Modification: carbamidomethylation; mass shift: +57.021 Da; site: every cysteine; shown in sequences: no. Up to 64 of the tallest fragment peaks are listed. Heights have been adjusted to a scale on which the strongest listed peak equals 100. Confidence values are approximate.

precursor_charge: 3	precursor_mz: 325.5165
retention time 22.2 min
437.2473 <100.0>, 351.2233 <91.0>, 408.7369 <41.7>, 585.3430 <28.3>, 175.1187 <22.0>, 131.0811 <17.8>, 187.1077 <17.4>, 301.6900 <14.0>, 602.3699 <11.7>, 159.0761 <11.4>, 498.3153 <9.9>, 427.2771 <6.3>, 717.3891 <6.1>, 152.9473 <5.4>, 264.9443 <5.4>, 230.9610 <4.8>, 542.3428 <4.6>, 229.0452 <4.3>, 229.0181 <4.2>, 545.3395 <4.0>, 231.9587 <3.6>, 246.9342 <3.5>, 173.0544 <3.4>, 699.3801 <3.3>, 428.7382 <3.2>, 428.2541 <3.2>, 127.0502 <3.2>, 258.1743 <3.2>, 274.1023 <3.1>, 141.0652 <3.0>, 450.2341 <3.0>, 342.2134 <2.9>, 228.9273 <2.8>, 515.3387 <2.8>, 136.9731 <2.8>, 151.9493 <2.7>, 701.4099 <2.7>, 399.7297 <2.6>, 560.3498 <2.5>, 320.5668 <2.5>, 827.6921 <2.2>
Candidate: TGDVSALRR (confident)
Calculated mass: 973.5305 Da
Mass error: -2.9 ppm
Bonds covered: 6 of 8
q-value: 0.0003
Source protein: Glutaminase kidney isoform, mitochondrial (GLS, O94925)
Residues: 563-571
Termini: one end was not made by the enzyme
Ion assignments: 131.0811 (a2); 141.0652 (b2-H2O); 159.0761 (b2); 173.0544 (internal GD); 175.1187 (y1); 187.1077 (internal VS); 258.1743 (y4²⁺); 274.1023 (b3); 301.6900 (y5²⁺); 351.2233 (y6²⁺); 399.7297 (y7-H2O²⁺); 408.7369 (y7²⁺); 427.2771 (y3-NH3); 428.7382 (y8-NH3²⁺); 437.2473 (y8²⁺); 498.3153 (y4-NH3); 515.3387 (y4); 585.3430 (y5-NH3); 602.3699 (y5)

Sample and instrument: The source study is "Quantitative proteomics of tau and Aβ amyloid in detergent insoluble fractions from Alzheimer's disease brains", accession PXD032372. The sample comes from Homo sapiens. Conditions of this sample: material: frontal cortex; clinical group: Alzheimer's disease. Cleaved with trypsin. Spectra from Orbitrap Eclipse, fragmentation method HCD.